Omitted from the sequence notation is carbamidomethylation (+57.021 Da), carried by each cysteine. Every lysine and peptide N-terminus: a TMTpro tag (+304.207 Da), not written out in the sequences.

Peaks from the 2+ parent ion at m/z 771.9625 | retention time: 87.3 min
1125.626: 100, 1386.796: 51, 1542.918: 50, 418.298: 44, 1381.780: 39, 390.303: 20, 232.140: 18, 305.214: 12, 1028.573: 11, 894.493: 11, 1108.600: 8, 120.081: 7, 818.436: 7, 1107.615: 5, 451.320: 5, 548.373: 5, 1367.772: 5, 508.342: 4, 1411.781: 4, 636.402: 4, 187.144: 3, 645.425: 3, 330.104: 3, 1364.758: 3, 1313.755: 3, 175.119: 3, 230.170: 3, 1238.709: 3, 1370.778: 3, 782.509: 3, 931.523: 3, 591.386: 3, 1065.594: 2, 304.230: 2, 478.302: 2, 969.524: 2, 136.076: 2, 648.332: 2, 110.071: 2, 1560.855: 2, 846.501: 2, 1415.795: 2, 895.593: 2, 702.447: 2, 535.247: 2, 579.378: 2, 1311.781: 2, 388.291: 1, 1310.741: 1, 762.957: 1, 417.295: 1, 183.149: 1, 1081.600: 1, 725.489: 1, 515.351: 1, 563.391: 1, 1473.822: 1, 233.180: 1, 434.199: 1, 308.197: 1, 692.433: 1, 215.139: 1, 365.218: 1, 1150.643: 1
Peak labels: y1 (175.119), y2 (232.140), y4 (434.199), y5 (535.247), y6 (648.332), y8 (818.436), y9 (931.523), y10 (1028.573), y11 (1125.626), b1 (418.298), b2 (515.351), b4 (725.489), b5 (782.509), b6 (895.593), b10 (1311.781), y11-H2O (1107.615), y11-NH3 (1108.600), a1 (390.303), prec-H2O++ (762.957), prec (1542.918), internal-LT-CO (187.144), internal-LT (215.139), internal-PPI (308.197), internal-PPIG (365.218), internal-PPIGL (478.302), internal-PPIGLL (591.386), whole tag (305.214)
Peptide: LPPIGLLTSDGR [0.99]
PTMs: only the fixed ones | Chemical formula: C63[13C]7H120N16[15N]2O20 | Calculated monoisotopic mass: 1541.9102 Da | Mass error: +0.2 ppm | Share of listed intensity explained: 62% | Bond coverage: 10 of 11 | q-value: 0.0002 | Taxon: Rattus norvegicus | Order not fixed by the main ion series: S9-D10

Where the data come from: The sample was taken from Rattus norvegicus. The sample: material: hippocampus; time: young adult (8 weeks old at start); tmt mix: ethanol gavage and water gavage rats; fraction: 17. Enzymatic digestion was performed using trypsin. Mass spectrometer used: Q Exactive HF.